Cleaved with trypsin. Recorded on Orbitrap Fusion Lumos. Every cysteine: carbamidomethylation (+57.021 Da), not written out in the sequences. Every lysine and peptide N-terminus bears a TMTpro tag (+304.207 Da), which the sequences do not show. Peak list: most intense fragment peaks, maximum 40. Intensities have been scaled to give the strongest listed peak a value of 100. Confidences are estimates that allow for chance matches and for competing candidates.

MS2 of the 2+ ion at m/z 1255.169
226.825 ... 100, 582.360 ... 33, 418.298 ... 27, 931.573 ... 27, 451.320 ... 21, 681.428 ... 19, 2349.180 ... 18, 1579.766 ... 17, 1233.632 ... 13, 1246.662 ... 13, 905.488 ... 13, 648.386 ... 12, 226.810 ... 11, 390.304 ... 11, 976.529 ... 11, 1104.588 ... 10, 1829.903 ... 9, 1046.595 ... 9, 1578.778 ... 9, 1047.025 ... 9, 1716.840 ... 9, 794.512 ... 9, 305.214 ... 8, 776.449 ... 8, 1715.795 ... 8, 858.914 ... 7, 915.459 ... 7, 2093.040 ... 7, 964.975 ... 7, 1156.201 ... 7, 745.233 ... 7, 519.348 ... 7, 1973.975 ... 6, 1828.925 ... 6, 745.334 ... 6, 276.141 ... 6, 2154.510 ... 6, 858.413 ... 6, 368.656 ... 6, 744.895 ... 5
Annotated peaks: 451.320 [y1 +K] | 582.360 [y2 +M] | 681.428 [y3 +V] | 794.512 [y4 +L] | 931.573 [y5 +H] | 1046.595 [y6 +D] | 418.298 [b1 +I] | 519.348 [b2 +T] | 648.386 [b3 +E] | 776.449 [b4 +Q] | 905.488 [b5 +E] | 976.529 [b6 +A] | 1104.588 [b7 +Q] | 1233.632 [b8 +E] | 1578.778 [b11 +MVD] | 858.413 [b12^2+ +H] | 1828.925 [b13 +L] | 1716.840 [y12-NH3] | 1973.975 [y14-NH3] | 390.304 [a1] | 1246.662 [p-NH3^2+] | 305.214 [cleaved tag] | 858.914 [b12^2+ iso1]
Proposed sequence: ITEQEAQEMVDHLVMK
Estimated confidence: 0.99
Modifications: only the fixed ones; Chemical formula: C96[13C]14H183N23[15N]4O34S2; Matched intensity: 55%; Bond coverage: 14 of 15; Measured neutral mass: 2508.323 Da; Stretches of unproven order: M9-V10